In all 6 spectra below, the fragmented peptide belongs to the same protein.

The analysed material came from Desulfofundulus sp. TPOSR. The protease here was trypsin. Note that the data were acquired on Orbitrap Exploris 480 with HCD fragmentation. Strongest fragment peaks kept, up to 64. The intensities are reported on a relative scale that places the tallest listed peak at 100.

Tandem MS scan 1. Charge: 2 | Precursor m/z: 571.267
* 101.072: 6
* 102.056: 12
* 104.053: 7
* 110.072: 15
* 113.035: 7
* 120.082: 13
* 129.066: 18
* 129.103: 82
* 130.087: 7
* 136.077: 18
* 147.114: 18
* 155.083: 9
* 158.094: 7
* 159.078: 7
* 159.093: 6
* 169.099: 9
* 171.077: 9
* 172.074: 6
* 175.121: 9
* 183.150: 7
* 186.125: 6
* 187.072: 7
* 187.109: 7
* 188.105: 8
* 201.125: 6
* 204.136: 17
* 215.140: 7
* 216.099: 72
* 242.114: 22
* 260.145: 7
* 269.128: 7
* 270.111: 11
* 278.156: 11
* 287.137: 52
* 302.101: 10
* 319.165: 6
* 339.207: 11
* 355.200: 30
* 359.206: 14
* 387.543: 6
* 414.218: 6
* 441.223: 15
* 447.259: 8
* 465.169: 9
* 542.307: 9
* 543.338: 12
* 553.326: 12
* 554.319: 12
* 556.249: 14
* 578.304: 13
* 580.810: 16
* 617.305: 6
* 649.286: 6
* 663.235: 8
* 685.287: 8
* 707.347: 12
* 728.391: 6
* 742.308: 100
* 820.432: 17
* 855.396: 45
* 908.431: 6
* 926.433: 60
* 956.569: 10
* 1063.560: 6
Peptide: TNALGEDYMK
Est. probability: 99%
Annotated peaks:
* 101.072: 6 [?]
* 102.056: 12 [imm. E]
* 104.053: 7 [imm. M]
* 110.072: 15 [?]
* 113.035: 7 [?]
* 120.082: 13 [?]
* 129.066: 18 [?]
* 129.103: 82 [y_1-H2O]
* 130.087: 7 [y_1-NH3]
* 136.077: 18 [imm. Y]
* 147.114: 18 [y_1]
* 155.083: 9 [?]
* 158.094: 7 [?]
* 159.078: 7 [int(GE-CO)]
* 159.093: 6 [?]
* 169.099: 9 [?]
* 171.077: 9 [?]
* 172.074: 6 [?]
* 175.121: 9 [?]
* 183.150: 7 [?]
* 186.125: 6 [?]
* 187.072: 7 [int(GE)]
* 187.109: 7 [?]
* 188.105: 8 [a_2]
* 201.125: 6 [?]
* 204.136: 17 [?]
* 215.140: 7 [?]
* 216.099: 72 [b_2]
* 242.114: 22 [?]
* 260.145: 7 [y_2-H2O]
* 269.128: 7 [b_3-H2O]
* 270.111: 11 [b_3-NH3]
* 278.156: 11 [y_2]
* 287.137: 52 [b_3]
* 302.101: 10 [int(GED)]
* 319.165: 6 [?]
* 339.207: 11 [?]
* 355.200: 30 [?]
* 359.206: 14 [?]
* 387.543: 6 [?]
* 414.218: 6 [?]
* 441.223: 15 [y_3]
* 447.259: 8 [?]
* 465.169: 9 [?]
* 542.307: 9 [?]
* 543.338: 12 [?]
* 553.326: 12 [?]
* 554.319: 12 [?]
* 556.249: 14 [y_4]
* 578.304: 13 [?]
* 580.810: 16 [?]
* 617.305: 6 [?]
* 649.286: 6 [?]
* 663.235: 8 [?]
* 685.287: 8 [y_5]
* 707.347: 12 [?]
* 728.391: 6 [?]
* 742.308: 100 [y_6]
* 820.432: 17 [?]
* 855.396: 45 [y_7]
* 908.431: 6 [y_8-H2O]
* 926.433: 60 [y_8]
* 956.569: 10 [?]
* 1063.560: 6 [?]

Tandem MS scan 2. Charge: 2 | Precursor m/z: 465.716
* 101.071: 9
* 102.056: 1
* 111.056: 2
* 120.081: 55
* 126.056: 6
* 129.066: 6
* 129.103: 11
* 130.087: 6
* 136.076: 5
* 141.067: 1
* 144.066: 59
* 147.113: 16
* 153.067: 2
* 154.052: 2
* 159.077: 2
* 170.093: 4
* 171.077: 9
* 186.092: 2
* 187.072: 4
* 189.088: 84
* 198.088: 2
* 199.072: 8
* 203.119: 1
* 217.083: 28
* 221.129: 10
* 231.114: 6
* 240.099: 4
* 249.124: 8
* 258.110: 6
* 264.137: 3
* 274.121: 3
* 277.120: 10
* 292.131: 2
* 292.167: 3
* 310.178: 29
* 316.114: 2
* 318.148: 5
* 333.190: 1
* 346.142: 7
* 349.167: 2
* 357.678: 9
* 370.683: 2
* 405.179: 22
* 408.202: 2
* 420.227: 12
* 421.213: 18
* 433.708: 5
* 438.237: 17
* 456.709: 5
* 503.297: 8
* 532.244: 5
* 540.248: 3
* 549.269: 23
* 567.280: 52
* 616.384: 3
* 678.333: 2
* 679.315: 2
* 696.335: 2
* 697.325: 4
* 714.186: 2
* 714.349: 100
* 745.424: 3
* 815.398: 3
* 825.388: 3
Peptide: DTFEQYK
Est. probability: 99%
Annotated peaks:
* 101.071: 9 [imm. Q]
* 102.056: 1 [imm. E]
* 111.056: 2 [?]
* 120.081: 55 [imm. F]
* 126.056: 6 [?]
* 129.066: 6 [?]
* 129.103: 11 [y_1-H2O]
* 130.087: 6 [y_1-NH3]
* 136.076: 5 [imm. Y]
* 141.067: 1 [?]
* 144.066: 59 [?]
* 147.113: 16 [y_1]
* 153.067: 2 [?]
* 154.052: 2 [?]
* 159.077: 2 [?]
* 170.093: 4 [?]
* 171.077: 9 [?]
* 186.092: 2 [?]
* 187.072: 4 [?]
* 189.088: 84 [a_2]
* 198.088: 2 [?]
* 199.072: 8 [b_2-H2O]
* 203.119: 1 [?]
* 217.083: 28 [b_2]
* 221.129: 10 [int(TF-CO)]
* 231.114: 6 [int(TF-H2O)]
* 240.099: 4 [int(EQ-H2O)]
* 249.124: 8 [int(TF)]
* 258.110: 6 [int(EQ)]
* 264.137: 3 [int(QY-CO)]
* 274.121: 3 [?]
* 277.120: 10 [int(FE)]
* 292.131: 2 [int(QY)]
* 292.167: 3 [y_2-H2O]
* 310.178: 29 [y_2]
* 316.114: 2 [?]
* 318.148: 5 [?]
* 333.190: 1 [?]
* 346.142: 7 [b_3-H2O]
* 349.167: 2 [y_5-NH3(2+)]
* 357.678: 9 [y_5(2+)]
* 370.683: 2 [?]
* 405.179: 22 [int(FEQ)]
* 408.202: 2 [y_6(2+)]
* 420.227: 12 [y_3-H2O]
* 421.213: 18 [y_3-NH3]
* 433.708: 5 [?]
* 438.237: 17 [y_3]
* 456.709: 5 [prec-H2O(2+)]
* 503.297: 8 [?]
* 532.244: 5 [?]
* 540.248: 3 [?]
* 549.269: 23 [y_4-H2O]
* 567.280: 52 [y_4]
* 616.384: 3 [?]
* 678.333: 2 [?]
* 679.315: 2 [?]
* 696.335: 2 [y_5-H2O]
* 697.325: 4 [y_5-NH3]
* 714.186: 2 [?]
* 714.349: 100 [y_5]
* 745.424: 3 [?]
* 815.398: 3 [y_6]
* 825.388: 3 [?]

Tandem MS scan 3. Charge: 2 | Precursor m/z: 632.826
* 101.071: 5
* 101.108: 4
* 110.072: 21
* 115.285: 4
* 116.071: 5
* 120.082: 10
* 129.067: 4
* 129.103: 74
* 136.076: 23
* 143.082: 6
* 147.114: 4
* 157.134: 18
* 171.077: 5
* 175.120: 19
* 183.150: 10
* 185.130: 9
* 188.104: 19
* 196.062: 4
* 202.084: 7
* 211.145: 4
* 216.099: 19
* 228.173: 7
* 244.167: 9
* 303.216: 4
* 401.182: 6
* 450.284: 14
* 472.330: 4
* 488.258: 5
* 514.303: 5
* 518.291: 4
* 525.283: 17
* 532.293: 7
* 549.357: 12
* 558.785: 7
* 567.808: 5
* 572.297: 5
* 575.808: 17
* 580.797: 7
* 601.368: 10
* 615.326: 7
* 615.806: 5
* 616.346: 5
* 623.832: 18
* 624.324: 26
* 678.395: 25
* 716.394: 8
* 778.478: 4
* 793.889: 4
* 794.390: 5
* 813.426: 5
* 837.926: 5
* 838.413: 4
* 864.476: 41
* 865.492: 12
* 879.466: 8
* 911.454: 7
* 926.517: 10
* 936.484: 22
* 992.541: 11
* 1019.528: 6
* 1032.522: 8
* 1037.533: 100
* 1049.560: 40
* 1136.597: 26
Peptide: NTGQWEVFKR
Est. probability: 99%
Annotated peaks:
* 101.071: 5 [imm. Q]
* 101.108: 4 [imm. K]
* 110.072: 21 [?]
* 115.285: 4 [?]
* 116.071: 5 [?]
* 120.082: 10 [imm. F]
* 129.067: 4 [?]
* 129.103: 74 [?]
* 136.076: 23 [?]
* 143.082: 6 [?]
* 147.114: 4 [?]
* 157.134: 18 [?]
* 171.077: 5 [?]
* 175.120: 19 [y_1]
* 183.150: 10 [?]
* 185.130: 9 [?]
* 188.104: 19 [a_2]
* 196.062: 4 [?]
* 202.084: 7 [?]
* 211.145: 4 [?]
* 216.099: 19 [b_2]
* 228.173: 7 [?]
* 244.167: 9 [?]
* 303.216: 4 [y_2]
* 401.182: 6 [b_4]
* 450.284: 14 [y_3]
* 472.330: 4 [?]
* 488.258: 5 [y_7-NH3(2+)]
* 514.303: 5 [?]
* 518.291: 4 [?]
* 525.283: 17 [y_8(2+)]
* 532.293: 7 [?]
* 549.357: 12 [y_4]
* 558.785: 7 [?]
* 567.808: 5 [?]
* 572.297: 5 [?]
* 575.808: 17 [y_9(2+)]
* 580.797: 7 [?]
* 601.368: 10 [?]
* 615.326: 7 [?]
* 615.806: 5 [?]
* 616.346: 5 [?]
* 623.832: 18 [prec-H2O(2+)]
* 624.324: 26 [prec-NH3(2+)]
* 678.395: 25 [y_5]
* 716.394: 8 [?]
* 778.478: 4 [?]
* 793.889: 4 [?]
* 794.390: 5 [?]
* 813.426: 5 [?]
* 837.926: 5 [?]
* 838.413: 4 [?]
* 864.476: 41 [y_6]
* 865.492: 12 [?]
* 879.466: 8 [?]
* 911.454: 7 [?]
* 926.517: 10 [?]
* 936.484: 22 [?]
* 992.541: 11 [y_7]
* 1019.528: 6 [?]
* 1032.522: 8 [y_8-NH3]
* 1037.533: 100 [?]
* 1049.560: 40 [y_8]
* 1136.597: 26 [?]

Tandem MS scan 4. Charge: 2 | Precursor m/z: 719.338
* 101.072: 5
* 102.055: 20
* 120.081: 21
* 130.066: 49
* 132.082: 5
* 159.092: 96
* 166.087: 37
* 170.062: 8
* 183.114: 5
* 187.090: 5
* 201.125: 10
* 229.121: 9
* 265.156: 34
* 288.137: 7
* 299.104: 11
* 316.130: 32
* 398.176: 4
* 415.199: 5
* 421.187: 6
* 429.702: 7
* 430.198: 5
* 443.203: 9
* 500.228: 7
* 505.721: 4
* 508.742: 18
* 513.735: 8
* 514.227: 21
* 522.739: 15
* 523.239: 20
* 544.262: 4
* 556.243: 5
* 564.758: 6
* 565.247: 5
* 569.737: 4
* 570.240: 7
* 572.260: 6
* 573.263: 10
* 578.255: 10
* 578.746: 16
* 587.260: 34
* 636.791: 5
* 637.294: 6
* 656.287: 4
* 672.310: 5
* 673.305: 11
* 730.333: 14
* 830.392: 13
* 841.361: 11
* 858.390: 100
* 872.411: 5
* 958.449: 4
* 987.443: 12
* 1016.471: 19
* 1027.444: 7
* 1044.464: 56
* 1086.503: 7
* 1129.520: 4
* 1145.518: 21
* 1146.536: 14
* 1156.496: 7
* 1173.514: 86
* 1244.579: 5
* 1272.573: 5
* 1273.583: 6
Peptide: WDRNTGQWEVF
Est. probability: 99%
Annotated peaks:
* 101.072: 5 [imm. Q]
* 102.055: 20 [imm. E]
* 120.081: 21 [imm. F]
* 130.066: 49 [?]
* 132.082: 5 [?]
* 159.092: 96 [imm. W]
* 166.087: 37 [y_1]
* 170.062: 8 [?]
* 183.114: 5 [?]
* 187.090: 5 [?]
* 201.125: 10 [int(EV-CO)]
* 229.121: 9 [int(EV)]
* 265.156: 34 [y_2]
* 288.137: 7 [int(WE-CO)]
* 299.104: 11 [?]
* 316.130: 32 [int(WE)]
* 398.176: 4 [?]
* 415.199: 5 [int(WEV)]
* 421.187: 6 [b_7-NH3(2+)]
* 429.702: 7 [b_7(2+)]
* 430.198: 5 [?]
* 443.203: 9 [?]
* 500.228: 7 [?]
* 505.721: 4 [?]
* 508.742: 18 [?]
* 513.735: 8 [b_8-H2O(2+)]
* 514.227: 21 [b_8-NH3(2+)]
* 522.739: 15 [b_8(2+)]
* 523.239: 20 [b_8(2+) iso1]
* 544.262: 4 [a_4]
* 556.243: 5 [?]
* 564.758: 6 [?]
* 565.247: 5 [?]
* 569.737: 4 [?]
* 570.240: 7 [?]
* 572.260: 6 [b_4]
* 573.263: 10 [?]
* 578.255: 10 [b_9-H2O(2+)]
* 578.746: 16 [b_9-NH3(2+)]
* 587.260: 34 [b_9(2+)]
* 636.791: 5 [b_10(2+)]
* 637.294: 6 [b_10(2+) iso1]
* 656.287: 4 [b_5-NH3]
* 672.310: 5 [?]
* 673.305: 11 [b_5]
* 730.333: 14 [b_6]
* 830.392: 13 [a_7]
* 841.361: 11 [b_7-NH3]
* 858.390: 100 [b_7]
* 872.411: 5 [?]
* 958.449: 4 [?]
* 987.443: 12 [?]
* 1016.471: 19 [a_8]
* 1027.444: 7 [b_8-NH3]
* 1044.464: 56 [b_8]
* 1086.503: 7 [?]
* 1129.520: 4 [?]
* 1145.518: 21 [a_9]
* 1146.536: 14 [?]
* 1156.496: 7 [b_9-NH3]
* 1173.514: 86 [b_9]
* 1244.579: 5 [a_10]
* 1272.573: 5 [b_10]
* 1273.583: 6 [b_10 iso1]

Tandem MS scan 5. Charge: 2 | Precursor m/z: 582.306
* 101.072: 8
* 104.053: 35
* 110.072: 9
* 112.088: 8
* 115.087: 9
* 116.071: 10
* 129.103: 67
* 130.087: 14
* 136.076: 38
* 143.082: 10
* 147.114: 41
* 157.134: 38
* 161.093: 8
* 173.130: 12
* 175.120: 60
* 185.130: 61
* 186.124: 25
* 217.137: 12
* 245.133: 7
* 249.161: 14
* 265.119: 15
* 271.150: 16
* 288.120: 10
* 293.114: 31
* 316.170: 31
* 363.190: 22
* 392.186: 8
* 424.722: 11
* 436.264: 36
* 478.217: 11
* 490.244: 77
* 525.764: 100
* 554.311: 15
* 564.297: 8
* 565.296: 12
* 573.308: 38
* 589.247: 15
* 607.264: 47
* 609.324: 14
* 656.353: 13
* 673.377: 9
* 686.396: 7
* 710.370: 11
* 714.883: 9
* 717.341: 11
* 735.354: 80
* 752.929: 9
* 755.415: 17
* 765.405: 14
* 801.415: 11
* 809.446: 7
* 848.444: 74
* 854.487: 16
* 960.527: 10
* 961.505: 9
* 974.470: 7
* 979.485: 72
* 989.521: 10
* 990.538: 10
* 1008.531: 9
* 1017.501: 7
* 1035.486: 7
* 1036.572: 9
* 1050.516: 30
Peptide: LAMLKEDSEK
Est. probability: 99%
Annotated peaks:
* 101.072: 8 [?]
* 104.053: 35 [imm. M]
* 110.072: 9 [?]
* 112.088: 8 [?]
* 115.087: 9 [?]
* 116.071: 10 [?]
* 129.103: 67 [y_1-H2O]
* 130.087: 14 [y_1-NH3]
* 136.076: 38 [?]
* 143.082: 10 [?]
* 147.114: 41 [y_1]
* 157.134: 38 [a_2]
* 161.093: 8 [?]
* 173.130: 12 [?]
* 175.120: 60 [?]
* 185.130: 61 [b_2]
* 186.124: 25 [?]
* 217.137: 12 [int(ML-CO)]
* 245.133: 7 [int(ML)]
* 249.161: 14 [?]
* 265.119: 15 [?]
* 271.150: 16 [?]
* 288.120: 10 [?]
* 293.114: 31 [?]
* 316.170: 31 [b_3]
* 363.190: 22 [y_3]
* 392.186: 8 [?]
* 424.722: 11 [y_7(2+)]
* 436.264: 36 [?]
* 478.217: 11 [y_4]
* 490.244: 77 [y_8(2+)]
* 525.764: 100 [y_9(2+)]
* 554.311: 15 [?]
* 564.297: 8 [?]
* 565.296: 12 [?]
* 573.308: 38 [prec-H2O(2+)]
* 589.247: 15 [y_5-H2O]
* 607.264: 47 [y_5]
* 609.324: 14 [?]
* 656.353: 13 [?]
* 673.377: 9 [?]
* 686.396: 7 [b_6]
* 710.370: 11 [?]
* 714.883: 9 [?]
* 717.341: 11 [y_6-H2O]
* 735.354: 80 [y_6]
* 752.929: 9 [?]
* 755.415: 17 [?]
* 765.405: 14 [?]
* 801.415: 11 [b_7]
* 809.446: 7 [?]
* 848.444: 74 [y_7]
* 854.487: 16 [?]
* 960.527: 10 [?]
* 961.505: 9 [?]
* 974.470: 7 [?]
* 979.485: 72 [y_8]
* 989.521: 10 [?]
* 990.538: 10 [?]
* 1008.531: 9 [?]
* 1017.501: 7 [b_9]
* 1035.486: 7 [?]
* 1036.572: 9 [?]
* 1050.516: 30 [y_9]

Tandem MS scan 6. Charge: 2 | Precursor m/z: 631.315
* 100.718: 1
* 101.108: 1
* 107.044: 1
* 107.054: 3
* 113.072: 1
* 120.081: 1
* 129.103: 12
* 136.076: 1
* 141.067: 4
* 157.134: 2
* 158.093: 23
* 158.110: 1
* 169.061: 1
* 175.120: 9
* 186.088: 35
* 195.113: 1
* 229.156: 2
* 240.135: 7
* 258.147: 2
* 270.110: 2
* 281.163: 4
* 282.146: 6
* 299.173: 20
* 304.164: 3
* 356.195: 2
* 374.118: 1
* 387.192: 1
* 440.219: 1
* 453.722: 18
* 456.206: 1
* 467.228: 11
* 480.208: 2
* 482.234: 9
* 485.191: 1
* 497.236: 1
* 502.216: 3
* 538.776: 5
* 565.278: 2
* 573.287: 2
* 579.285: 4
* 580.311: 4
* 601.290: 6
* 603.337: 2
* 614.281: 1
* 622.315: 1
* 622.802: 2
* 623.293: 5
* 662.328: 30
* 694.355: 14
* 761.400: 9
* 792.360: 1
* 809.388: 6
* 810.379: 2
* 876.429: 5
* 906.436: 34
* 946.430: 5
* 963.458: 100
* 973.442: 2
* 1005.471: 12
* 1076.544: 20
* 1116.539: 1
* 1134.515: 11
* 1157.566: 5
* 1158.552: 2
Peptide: NALGPDNIYER
Est. probability: 99%
Annotated peaks:
* 100.718: 1 [?]
* 101.108: 1 [?]
* 107.044: 1 [?]
* 107.054: 3 [?]
* 113.072: 1 [?]
* 120.081: 1 [?]
* 129.103: 12 [?]
* 136.076: 1 [imm. Y]
* 141.067: 4 [?]
* 157.134: 2 [?]
* 158.093: 23 [a_2]
* 158.110: 1 [?]
* 169.061: 1 [b_2-NH3]
* 175.120: 9 [y_1]
* 186.088: 35 [b_2]
* 195.113: 1 [?]
* 229.156: 2 [?]
* 240.135: 7 [?]
* 258.147: 2 [?]
* 270.110: 2 [int(GPD)]
* 281.163: 4 [b_3-H2O]
* 282.146: 6 [b_3-NH3]
* 299.173: 20 [b_3]
* 304.164: 3 [y_2]
* 356.195: 2 [b_4]
* 374.118: 1 [?]
* 387.192: 1 [?]
* 440.219: 1 [int(PDNI)]
* 453.722: 18 [y_7(2+)]
* 456.206: 1 [?]
* 467.228: 11 [y_3]
* 480.208: 2 [?]
* 482.234: 9 [y_8(2+)]
* 485.191: 1 [?]
* 497.236: 1 [?]
* 502.216: 3 [?]
* 538.776: 5 [y_9(2+)]
* 565.278: 2 [?]
* 573.287: 2 [?]
* 579.285: 4 [?]
* 580.311: 4 [y_4]
* 601.290: 6 [?]
* 603.337: 2 [?]
* 614.281: 1 [?]
* 622.315: 1 [prec-H2O(2+)]
* 622.802: 2 [prec-NH3(2+)]
* 623.293: 5 [?]
* 662.328: 30 [?]
* 694.355: 14 [y_5]
* 761.400: 9 [?]
* 792.360: 1 [y_6-NH3]
* 809.388: 6 [y_6]
* 810.379: 2 [?]
* 876.429: 5 [?]
* 906.436: 34 [y_7]
* 946.430: 5 [y_8-NH3]
* 963.458: 100 [y_8]
* 973.442: 2 [?]
* 1005.471: 12 [?]
* 1076.544: 20 [y_9]
* 1116.539: 1 [?]
* 1134.515: 11 [?]
* 1157.566: 5 [?]
* 1158.552: 2 [?]

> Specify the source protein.
Adenylylsulfate reductase subunit A (SAMN02745219_03058, A0A1M6L506, Desulfofundulus thermosubterraneus).

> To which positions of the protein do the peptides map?
NALGPDNIYER (151-161), TNALGEDYMK (270-279), DTFEQYK (480-486), LAMLKEDSEK (537-546), WDRNTGQWEVF (608-618), NTGQWEVFKR (611-620).

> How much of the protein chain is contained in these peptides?
51 of 627 residues, which is 8%.